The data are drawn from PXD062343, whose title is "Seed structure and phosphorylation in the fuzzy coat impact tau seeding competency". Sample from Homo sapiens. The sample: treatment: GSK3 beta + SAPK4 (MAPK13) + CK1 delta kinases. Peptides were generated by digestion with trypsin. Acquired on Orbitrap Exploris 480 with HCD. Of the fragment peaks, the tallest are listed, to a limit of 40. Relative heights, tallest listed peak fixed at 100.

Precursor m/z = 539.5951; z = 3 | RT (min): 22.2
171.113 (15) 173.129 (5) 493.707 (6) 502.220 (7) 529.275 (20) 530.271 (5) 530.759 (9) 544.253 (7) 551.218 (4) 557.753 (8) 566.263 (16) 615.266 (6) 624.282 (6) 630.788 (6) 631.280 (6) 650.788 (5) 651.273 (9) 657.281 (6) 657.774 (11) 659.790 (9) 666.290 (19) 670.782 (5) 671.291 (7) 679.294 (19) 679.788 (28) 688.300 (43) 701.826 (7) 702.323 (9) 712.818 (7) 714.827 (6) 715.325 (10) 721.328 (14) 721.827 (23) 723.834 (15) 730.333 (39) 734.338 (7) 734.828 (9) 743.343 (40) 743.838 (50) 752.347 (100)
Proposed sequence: no reliable match